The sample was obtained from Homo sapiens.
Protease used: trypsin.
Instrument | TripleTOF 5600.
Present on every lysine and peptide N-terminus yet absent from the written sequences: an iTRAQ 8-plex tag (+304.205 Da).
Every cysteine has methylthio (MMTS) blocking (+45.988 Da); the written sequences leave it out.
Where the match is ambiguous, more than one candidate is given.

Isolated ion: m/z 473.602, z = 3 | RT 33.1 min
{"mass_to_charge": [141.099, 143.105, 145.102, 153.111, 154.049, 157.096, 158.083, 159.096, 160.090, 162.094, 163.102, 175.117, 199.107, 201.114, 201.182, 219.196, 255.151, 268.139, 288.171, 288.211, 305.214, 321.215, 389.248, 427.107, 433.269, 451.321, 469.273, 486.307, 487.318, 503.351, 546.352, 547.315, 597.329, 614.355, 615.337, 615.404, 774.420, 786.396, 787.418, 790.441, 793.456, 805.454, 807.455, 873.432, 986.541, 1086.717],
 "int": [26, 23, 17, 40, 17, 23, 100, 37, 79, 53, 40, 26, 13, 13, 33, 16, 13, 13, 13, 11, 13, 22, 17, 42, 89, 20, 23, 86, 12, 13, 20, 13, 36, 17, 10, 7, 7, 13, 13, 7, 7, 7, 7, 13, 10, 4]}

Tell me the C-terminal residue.
Arginine (R)

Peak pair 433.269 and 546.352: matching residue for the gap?
A difference of 113.083 is observed; it matches leucine or isoleucine (L/I), residue mass 113.084.

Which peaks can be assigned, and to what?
{"y1": 175.12, "y3": 389.25, "b1": 433.27, "y4-NH3": 469.27, "y4": 486.31, "b2": 546.35, "y5-NH3": 597.33, "y5": 614.36, "y7": 786.40, "b5-H2O": 787.42, "y8": 873.43, "y9": 986.54}

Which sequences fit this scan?
#1 QLSGDQPTIR (confidence 99%)